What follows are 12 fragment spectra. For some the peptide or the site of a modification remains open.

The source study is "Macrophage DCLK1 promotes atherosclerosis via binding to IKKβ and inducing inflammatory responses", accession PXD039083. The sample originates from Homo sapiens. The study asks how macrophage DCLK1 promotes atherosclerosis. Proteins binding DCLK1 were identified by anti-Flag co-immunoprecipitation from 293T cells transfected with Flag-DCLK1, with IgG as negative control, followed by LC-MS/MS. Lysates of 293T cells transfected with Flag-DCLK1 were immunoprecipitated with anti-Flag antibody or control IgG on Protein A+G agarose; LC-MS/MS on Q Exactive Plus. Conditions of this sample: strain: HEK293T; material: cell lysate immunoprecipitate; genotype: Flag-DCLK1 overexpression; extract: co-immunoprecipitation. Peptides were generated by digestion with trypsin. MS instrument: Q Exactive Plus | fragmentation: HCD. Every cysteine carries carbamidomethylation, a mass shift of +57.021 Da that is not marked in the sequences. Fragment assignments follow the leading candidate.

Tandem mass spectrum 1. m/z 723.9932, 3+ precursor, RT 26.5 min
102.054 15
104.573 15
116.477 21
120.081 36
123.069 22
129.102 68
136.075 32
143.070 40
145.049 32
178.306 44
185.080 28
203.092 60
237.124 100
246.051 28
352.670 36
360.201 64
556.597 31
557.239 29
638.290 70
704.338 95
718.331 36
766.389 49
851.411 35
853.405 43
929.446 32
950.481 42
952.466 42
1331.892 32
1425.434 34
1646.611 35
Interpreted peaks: y3 360.201; y5 638.290; y6 766.389; y7 929.446; b6 704.338; b6²⁺ 352.670; b7 851.411; b8 952.466; precursor-NH3³⁺ 718.331; E immonium 102.054; F immonium 120.081; Y immonium 136.075
Possible identities:
1) RFEEAAFTCEYKYDGQR - fairly high, 90%
PTMs: only the fixed ones
Elemental formula: C95H136N26O31S
Monoisotopic mass: 2168.9586 Da
Explained intensity: 43%
From protein: DNA ligase 1 (LIG1, P18858)
Stretches of unproven order: R1-A6, C9-E10, Y13-D14, G15-R17

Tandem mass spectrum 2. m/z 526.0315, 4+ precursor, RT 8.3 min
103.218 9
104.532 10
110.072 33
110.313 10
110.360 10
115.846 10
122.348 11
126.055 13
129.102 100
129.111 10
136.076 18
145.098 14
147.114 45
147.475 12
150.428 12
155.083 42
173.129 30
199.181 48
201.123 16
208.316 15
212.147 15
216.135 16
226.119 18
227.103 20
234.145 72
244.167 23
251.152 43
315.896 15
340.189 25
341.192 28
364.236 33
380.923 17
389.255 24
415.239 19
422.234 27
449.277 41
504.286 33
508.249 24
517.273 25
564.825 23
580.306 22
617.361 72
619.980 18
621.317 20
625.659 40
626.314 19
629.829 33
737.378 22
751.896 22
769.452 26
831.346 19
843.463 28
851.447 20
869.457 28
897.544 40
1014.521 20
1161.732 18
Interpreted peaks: y1 147.114; y3 389.255; y4 504.286; y5 617.361; y7 843.463; y7²⁺ 422.234; y9 1014.521; y15²⁺ 869.457; y16³⁺ 625.659; b3 364.236; b4²⁺ 251.152; b11²⁺ 629.829; y1-H2O 129.102; b11-NH3²⁺ 621.317; a2 199.181; int(PEI) 340.189; H immonium 110.072
Possible identities:
1) LLHHVTEEKGNPEIDNKK - high, 99%
PTMs: none
Elemental formula: C91H149N27O30
Monoisotopic mass: 2100.0964 Da
Explained intensity: 44%
From protein: Ribonuclease H2 subunit B (RNASEH2B, Q5TBB1)
Stretches of unproven order: V5-K9, G10-N11, P12-E13, N16-K17

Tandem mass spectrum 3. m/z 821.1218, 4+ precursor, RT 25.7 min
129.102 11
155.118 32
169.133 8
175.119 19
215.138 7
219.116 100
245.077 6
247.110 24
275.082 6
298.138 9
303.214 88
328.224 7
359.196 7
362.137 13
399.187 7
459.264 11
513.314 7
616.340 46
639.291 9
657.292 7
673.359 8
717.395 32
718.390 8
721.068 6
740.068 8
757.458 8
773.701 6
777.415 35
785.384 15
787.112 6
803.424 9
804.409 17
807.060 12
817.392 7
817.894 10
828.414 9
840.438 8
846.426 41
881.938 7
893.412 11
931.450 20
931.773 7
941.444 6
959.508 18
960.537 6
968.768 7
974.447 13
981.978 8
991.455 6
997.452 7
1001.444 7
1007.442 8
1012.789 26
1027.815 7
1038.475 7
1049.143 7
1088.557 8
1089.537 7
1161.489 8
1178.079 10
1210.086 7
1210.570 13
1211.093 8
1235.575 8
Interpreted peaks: y1 175.119; y2 303.214; y5 616.340; y6 717.395; y6²⁺ 359.196; y7 846.426; y8 959.508; y9 1088.557; y10 1235.575; y14²⁺ 817.392; b2 247.110; b3 362.137; y7-H2O 828.414; y14-CH4SO²⁺ 785.384; b3-CH4SO 298.138; a2 219.116; int(DE) 245.077; int(NC) 275.082; int(PVSD) 399.187; y14²⁺+i 817.894
Possible identities:
1) M[Oxidation]VDENCVGFDHTVKPVSDM[Oxidation]ELETPTDKR - fairly high, 90%
PTMs: oxidation on M1 and oxidation on M19
Elemental formula: C136H217N37O51S3
Monoisotopic mass: 3280.4686 Da
Explained intensity: 52%
From protein: Multifunctional protein CAD (CAD, P27708)
Stretches of unproven order: M1-V2, E4-K14, P15-D18, P24-D26

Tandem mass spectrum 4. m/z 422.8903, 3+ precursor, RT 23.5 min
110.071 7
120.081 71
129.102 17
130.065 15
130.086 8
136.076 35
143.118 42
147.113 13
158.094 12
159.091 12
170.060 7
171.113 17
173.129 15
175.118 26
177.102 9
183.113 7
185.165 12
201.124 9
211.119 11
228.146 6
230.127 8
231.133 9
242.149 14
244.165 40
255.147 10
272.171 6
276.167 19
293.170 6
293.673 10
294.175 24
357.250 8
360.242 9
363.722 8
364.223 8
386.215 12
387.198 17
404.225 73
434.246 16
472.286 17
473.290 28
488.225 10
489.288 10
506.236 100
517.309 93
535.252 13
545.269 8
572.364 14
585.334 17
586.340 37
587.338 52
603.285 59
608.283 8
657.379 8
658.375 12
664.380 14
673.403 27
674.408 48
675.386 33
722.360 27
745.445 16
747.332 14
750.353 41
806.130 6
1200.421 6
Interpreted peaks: y1 175.118; y2 276.167; y3 404.225; y4 517.309; y5 664.380; b2 228.146; b4 506.236; b5 603.285; b6 750.353; y1-NH3 158.094; y3-H2O 386.215; y3-NH3 387.198; b2-NH3 211.119; b4-H2O 488.225; a6 722.360; int(LQ) 242.149; F immonium 120.081; Y immonium 136.076
Possible identities:
1) ARYDPFLQTR - high, 99%
PTMs: none
Elemental formula: C57H87N17O16
Monoisotopic mass: 1265.6517 Da
Explained intensity: 47%
From protein: Elongator complex protein 3 (ELP3, Q9H9T3)
Stretches of unproven order: A1-R2, Y3-D4

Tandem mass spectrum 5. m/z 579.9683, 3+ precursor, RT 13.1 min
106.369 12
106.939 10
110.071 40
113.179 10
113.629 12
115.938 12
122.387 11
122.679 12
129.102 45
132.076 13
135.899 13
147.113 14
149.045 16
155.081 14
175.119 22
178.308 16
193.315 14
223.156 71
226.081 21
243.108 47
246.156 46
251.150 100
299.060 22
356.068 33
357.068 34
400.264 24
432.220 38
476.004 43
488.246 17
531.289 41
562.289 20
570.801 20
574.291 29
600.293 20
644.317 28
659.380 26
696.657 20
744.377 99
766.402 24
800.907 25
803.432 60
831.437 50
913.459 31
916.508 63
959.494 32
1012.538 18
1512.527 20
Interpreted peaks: y1 175.119; y2 246.156; y4 432.220; y5 531.289; y6 659.380; y8 831.437; y9 959.494; y12²⁺ 644.317; y14²⁺ 744.377; y15²⁺ 800.907; b2 251.150; y11-NH3²⁺ 600.293; a2 223.156; precursor-NH3³⁺ 574.291; H immonium 110.071
Possible identities:
1) HLSIAQEQGDKVGEAR - high, 99%
PTMs: none
Elemental formula: C72H120N24O26
Monoisotopic mass: 1736.8806 Da
Explained intensity: 47%
From protein: G-protein-signaling modulator 1 (GPSM1, Q86YR5)
Stretches of unproven order: S3-I4, A5-E7, G9-D10, G13-E14

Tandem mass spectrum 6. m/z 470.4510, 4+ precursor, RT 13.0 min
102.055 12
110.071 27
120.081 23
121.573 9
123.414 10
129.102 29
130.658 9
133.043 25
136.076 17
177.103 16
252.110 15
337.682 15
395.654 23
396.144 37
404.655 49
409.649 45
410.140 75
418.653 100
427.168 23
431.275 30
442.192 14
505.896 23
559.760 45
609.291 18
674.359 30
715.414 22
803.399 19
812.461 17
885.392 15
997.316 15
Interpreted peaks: y4 431.275; y6 674.359; y6²⁺ 337.682; y7 803.399; y10²⁺ 559.760; y11²⁺ 609.291; y1-H2O 129.102; a1 133.043; E immonium 102.055; H immonium 110.071; F immonium 120.081
Possible identities:
1) CGFCHVGEEENEARGK - fairly high, 90%
PTMs: only the fixed ones
Elemental formula: C75H115N25O28S2
Monoisotopic mass: 1877.7785 Da
Explained intensity: 34%
From protein: PHD finger protein 6 (PHF6, Q8IWS0)
Stretches of unproven order: C1-H5, G7-E9, N11-E12, A13-K16

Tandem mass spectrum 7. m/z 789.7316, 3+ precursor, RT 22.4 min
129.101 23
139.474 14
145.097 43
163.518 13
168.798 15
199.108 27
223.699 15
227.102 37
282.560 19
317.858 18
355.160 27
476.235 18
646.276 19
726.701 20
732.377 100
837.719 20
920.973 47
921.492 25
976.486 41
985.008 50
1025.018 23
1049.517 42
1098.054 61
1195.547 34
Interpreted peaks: y4 476.235; y6 732.377; y10 1195.547; y15²⁺ 920.973; y16²⁺ 985.008; y17²⁺ 1049.517; y18²⁺ 1098.054; y1-H2O 129.101; y16-NH3²⁺ 976.486; a2 145.097; int(TP) 199.108; int(PE) 227.102; int(PEQ) 355.160
Possible identities:
1) ATPEQYQILKENYGQKEAEK - fairly high, 90%
PTMs: none
Elemental formula: C104H163N27O36
Monoisotopic mass: 2366.1754 Da
Explained intensity: 73%
From protein: Farnesyl pyrophosphate synthase (FDPS, P14324)
Stretches of unproven order: A1-T2, Y6-K10, E11-G14, Q15-K16, E17-K20

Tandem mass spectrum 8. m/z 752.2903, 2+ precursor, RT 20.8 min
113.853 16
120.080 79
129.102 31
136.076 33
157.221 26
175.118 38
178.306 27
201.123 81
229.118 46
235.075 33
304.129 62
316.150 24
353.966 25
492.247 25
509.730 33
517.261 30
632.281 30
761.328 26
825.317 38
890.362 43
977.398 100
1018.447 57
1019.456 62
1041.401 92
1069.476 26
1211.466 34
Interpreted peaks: y1 175.118; y6 825.317; y8 1041.401; b2 229.118; b3 316.150; y5-CH4SO 632.281; y6-CH4SO 761.328; y7-CH4SO 890.362; y8-CH4SO 977.398; y10-CH4SO 1211.466; a2 201.123
Possible identities:
1) DLSM[Oxidation]SEEDQM[Oxidation]MR - low, 50%
2) DLSM[Oxidation]SEEDQMM[Oxidation]R - low, 40%
Positional isomers that this scan does not fully resolve.
From protein: E3 ubiquitin-protein ligase HUWE1 (HUWE1, Q7Z6Z7)

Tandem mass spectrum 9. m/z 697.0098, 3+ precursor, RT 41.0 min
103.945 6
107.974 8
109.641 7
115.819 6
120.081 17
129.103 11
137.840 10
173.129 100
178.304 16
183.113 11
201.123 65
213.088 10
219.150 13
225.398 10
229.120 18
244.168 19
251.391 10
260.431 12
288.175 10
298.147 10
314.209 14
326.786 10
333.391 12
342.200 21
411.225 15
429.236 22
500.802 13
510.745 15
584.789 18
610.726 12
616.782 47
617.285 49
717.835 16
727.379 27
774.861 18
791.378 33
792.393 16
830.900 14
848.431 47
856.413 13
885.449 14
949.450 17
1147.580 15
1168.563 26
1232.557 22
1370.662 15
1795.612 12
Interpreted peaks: y6 791.378; y8 949.450; y9²⁺ 510.745; y11 1232.557; y11²⁺ 616.782; y15²⁺ 830.900; b2 201.123; b3 314.209; b4 429.236; y6-CH4SO 727.379; y8-CH4SO 885.449; y11-CH4SO 1168.563; y11-CH4SO²⁺ 584.789; b2-H2O 183.113; b4-H2O 411.225; a2 173.129; int(DP) 213.088; int(LD) 229.120; y11²⁺+i 617.285
Possible identities:
1) SLLDIISDPDAGTPEDKM[Oxidation]R - fairly high, 90%
PTMs: oxidation on M18
Elemental formula: C87H145N23O34S
Monoisotopic mass: 2088.0045 Da
Explained intensity: 58%
From protein: Sec1 family domain-containing protein 1 (SCFD1, Q8WVM8)
Stretches of unproven order: S1-L2, I5-D8, P9-D10, G12-T13, P14-R19

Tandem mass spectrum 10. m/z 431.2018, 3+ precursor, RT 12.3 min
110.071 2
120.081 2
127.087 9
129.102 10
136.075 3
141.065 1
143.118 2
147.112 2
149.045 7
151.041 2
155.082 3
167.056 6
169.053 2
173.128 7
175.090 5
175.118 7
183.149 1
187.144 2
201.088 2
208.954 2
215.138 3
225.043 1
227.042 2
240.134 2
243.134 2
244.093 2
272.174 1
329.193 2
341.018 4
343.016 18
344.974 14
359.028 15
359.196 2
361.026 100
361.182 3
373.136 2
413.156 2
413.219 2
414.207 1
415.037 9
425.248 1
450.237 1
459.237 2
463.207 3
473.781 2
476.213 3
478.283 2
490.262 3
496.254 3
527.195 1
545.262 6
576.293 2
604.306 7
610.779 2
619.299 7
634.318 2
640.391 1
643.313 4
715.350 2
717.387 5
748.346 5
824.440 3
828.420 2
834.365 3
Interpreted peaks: y1 175.118; y3 361.182; y4 476.213; y5 604.306; y6 717.387; y6²⁺ 359.196; y8²⁺ 459.237; y10²⁺ 545.262; y11²⁺ 610.779; y7-H2O 828.420; y8-H2O²⁺ 450.237; a2 175.090
Possible identities:
1) AMGDAEIKDGER - fairly high, 90%
PTMs: none
Elemental formula: C51H86N16O21S
Monoisotopic mass: 1290.5874 Da
Explained intensity: 13%
From protein: Coatomer subunit beta' (COPB2, P35606)
Stretches of unproven order: G3-D4, A5-E6, G10-E11

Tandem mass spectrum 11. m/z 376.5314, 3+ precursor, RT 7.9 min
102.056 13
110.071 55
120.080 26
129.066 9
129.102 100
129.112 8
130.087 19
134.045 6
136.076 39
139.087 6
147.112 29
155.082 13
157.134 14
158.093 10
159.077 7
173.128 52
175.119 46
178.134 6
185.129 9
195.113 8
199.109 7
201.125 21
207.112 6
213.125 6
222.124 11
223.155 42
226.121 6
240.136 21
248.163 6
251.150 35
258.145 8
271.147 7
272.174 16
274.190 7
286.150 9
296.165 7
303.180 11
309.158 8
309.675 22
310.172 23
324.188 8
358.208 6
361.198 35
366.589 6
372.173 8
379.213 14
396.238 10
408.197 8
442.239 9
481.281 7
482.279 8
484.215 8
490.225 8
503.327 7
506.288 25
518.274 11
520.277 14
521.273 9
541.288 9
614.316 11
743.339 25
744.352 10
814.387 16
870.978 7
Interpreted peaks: y1 175.119; y2 303.180; y4 541.288; y4²⁺ 271.147; y6 743.339; y6²⁺ 372.173; y7 814.387; b2 201.125; y1-NH3 158.093; y2-NH3 286.150; a2 173.128; H immonium 110.071
Possible identities:
1) TVLASDTHQR - high, 99%
PTMs: none
Elemental formula: C46H78N16O17
Monoisotopic mass: 1126.5731 Da
Explained intensity: 26%
From protein: WD repeat-containing protein 26 (WDR26, Q9H7D7)
Stretches of unproven order: T1-V2, S5-D6, T7-H8

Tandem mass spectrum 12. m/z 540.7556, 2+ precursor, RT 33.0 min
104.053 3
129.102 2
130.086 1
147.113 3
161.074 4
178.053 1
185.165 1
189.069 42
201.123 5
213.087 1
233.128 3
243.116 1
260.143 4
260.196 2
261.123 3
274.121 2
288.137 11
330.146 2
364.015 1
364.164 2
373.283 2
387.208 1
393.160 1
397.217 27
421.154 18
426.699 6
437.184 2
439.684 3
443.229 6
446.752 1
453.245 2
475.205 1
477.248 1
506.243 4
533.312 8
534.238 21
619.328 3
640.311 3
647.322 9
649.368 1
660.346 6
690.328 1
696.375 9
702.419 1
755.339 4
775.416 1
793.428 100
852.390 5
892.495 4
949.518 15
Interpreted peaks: y1 147.113; y3 364.164; y4 477.248; y5 640.311; y6 755.339; y7 852.390; y7²⁺ 426.699; y1-H2O 129.102; y1-NH3 130.086; a2 201.123
Possible identities:
1) DIPDYLCGK - fairly high, 90%
PTMs: only the fixed ones
Elemental formula: C47H73N11O16S
Monoisotopic mass: 1079.4957 Da
Explained intensity: 9%
From protein: E3 ubiquitin-protein ligase CHIP (STUB1, Q9UNE7)
Stretches of unproven order: D1-I2, C7-G8